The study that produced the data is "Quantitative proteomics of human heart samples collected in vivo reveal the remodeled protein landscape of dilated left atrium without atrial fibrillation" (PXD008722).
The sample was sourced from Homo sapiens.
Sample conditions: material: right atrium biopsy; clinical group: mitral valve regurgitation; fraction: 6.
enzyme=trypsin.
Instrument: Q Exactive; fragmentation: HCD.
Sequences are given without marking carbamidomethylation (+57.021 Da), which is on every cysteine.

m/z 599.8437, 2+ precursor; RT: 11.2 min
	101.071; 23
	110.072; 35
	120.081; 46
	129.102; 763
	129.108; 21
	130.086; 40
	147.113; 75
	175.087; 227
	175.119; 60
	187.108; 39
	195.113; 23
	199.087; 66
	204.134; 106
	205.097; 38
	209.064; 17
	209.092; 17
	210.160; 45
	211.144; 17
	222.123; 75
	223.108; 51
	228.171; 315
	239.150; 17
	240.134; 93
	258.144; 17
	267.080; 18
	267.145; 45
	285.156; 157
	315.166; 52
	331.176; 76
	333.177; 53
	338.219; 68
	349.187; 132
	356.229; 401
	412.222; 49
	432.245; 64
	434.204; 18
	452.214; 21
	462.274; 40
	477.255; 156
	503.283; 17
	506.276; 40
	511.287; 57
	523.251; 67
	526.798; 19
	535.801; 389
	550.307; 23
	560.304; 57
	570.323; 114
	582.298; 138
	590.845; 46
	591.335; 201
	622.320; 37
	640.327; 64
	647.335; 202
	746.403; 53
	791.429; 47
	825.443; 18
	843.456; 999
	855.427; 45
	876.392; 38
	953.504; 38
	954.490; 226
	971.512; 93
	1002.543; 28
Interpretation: VKQPVSGAVEGK [0.99]
Elemental formula: C52H91N15O17
Calculated mass: 1197.6717 Da
Matched intensity: 64%
Bonds covered: 11 of 11
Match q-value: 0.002
Source protein: Caveolae-associated protein 2 (CAVIN2, O95810)
Precursor neutral mass: 1197.673 Da
Peptide ends: one end was not made by the enzyme
Stretches of unproven order: none
Marked peaks:
y1+: 147.113
y2+: 204.134
y3+: 333.177
y4+: 432.245
y5+: 503.283
y6+: 560.304
y7+: 647.335
y8+: 746.403
y9+: 843.456
y10+: 971.512
y11++: 550.307
b2+: 228.171
b3+: 356.229
y1-H2O+: 129.102
y1-NH3+: 130.086
y2-NH3+: 187.108
y3-H2O+: 315.166
y9-H2O+: 825.443
y10-H2O+: 953.504
y10-NH3+: 954.490
y10-H2O++: 477.255
b2-H2O+: 210.160
b2-NH3+: 211.144
b3-H2O+: 338.219
parent-NH3++: 591.335
int. QPVS: 412.222
int. PVSGAV: 511.287
immonium Q: 101.071